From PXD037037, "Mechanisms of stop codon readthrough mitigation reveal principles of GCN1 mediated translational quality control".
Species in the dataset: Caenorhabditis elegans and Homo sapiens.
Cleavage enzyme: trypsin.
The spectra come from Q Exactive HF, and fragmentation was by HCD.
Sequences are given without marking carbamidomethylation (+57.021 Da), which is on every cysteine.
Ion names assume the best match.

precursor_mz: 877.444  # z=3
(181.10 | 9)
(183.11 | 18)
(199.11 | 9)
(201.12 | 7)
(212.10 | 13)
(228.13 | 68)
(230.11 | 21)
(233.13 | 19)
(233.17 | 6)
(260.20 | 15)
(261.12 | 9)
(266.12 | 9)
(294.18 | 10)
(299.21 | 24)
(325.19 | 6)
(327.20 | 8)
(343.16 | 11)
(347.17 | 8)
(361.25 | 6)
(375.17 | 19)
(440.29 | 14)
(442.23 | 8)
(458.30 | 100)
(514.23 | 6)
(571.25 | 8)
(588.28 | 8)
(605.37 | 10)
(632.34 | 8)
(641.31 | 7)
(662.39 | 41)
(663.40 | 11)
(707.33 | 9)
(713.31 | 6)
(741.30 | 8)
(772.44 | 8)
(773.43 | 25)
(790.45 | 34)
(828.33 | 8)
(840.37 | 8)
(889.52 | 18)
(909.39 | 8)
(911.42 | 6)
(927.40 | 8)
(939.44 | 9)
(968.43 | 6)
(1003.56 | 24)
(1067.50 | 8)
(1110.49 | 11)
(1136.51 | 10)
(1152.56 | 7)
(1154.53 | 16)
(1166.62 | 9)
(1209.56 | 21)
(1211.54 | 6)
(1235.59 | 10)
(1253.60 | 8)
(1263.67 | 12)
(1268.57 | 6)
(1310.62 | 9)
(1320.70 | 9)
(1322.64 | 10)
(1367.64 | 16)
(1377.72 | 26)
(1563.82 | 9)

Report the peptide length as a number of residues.
Length: 25 residues.

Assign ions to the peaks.
y2 +LK = 260.20 | y3 +T = 361.25 | y4 +P = 458.30 | y5 +F = 605.37 | y6 +G = 662.39 | y7 +Q = 790.45 | y8 +V = 889.52 | y9 +N = 1003.56 | y10 +Y = 1166.62 | y11 +P = 1263.67 | y11^2 = 632.34 | y12 +G = 1320.70 | y13 +G = 1377.72 | y15 +SV = 1563.82 | y21^2 = 1152.56 | b3 +VGA = 228.13 | b4 +V = 327.20 | b5 +D = 442.23 | b9 = 939.44 | b10 +Q = 1067.50 | b11 +S = 1154.53 | b12 +V = 1253.60 | b13 +G = 1310.62 | b14 +G = 1367.64 | y4-H2O = 440.29 | y5-H2O^2 = 294.18 | y7-H2O = 772.44 | y7-NH3 = 773.43 | b11-H2O = 1136.51 | b12-H2O = 1235.59 | a4 = 299.21 | internal PT-H2O = 181.10 | internal PT = 199.11 | internal GGP = 212.10 | internal TQ = 230.11 | internal PY-CO = 233.13 | internal PY = 261.12 | internal QH = 266.12 | internal GAVD = 343.16 | internal PYN = 375.17

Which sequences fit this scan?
{"VGAVDMTQHQSVGGPYNVQGFPTLK": "99%"}